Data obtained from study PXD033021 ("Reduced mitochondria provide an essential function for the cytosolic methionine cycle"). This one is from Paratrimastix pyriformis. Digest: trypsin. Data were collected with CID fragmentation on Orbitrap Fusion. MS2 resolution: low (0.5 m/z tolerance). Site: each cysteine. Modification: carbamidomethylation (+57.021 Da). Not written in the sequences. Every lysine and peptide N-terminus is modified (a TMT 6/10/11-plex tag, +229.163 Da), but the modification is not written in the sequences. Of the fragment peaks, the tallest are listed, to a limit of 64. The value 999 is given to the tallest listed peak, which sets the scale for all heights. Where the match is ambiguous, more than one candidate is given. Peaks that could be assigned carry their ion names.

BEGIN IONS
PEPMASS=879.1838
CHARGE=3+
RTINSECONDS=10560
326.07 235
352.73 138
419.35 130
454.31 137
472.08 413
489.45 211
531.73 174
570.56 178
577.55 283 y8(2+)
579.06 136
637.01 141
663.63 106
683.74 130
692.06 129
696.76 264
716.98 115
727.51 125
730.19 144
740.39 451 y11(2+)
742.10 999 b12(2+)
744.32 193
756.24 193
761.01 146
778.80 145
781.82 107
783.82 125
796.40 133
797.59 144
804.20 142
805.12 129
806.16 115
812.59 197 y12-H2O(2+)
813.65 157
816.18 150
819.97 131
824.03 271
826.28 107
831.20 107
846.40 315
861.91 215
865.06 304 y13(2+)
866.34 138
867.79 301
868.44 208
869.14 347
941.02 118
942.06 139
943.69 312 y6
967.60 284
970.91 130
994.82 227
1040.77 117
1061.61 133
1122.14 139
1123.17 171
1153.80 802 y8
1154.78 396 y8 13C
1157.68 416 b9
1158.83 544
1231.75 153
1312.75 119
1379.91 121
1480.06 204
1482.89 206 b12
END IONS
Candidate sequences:
1. IPPMPAASYPEVPLPPLIFK (90%)
PTMs: only the fixed ones
Theoretical neutral mass: 2634.5265 Da
Mass error: +1.2 ppm
Intensity explained: 31%
Protein: F-box domain-containing protein (PAPYR_4700, A0ABQ8UPY0)
Location: 23-42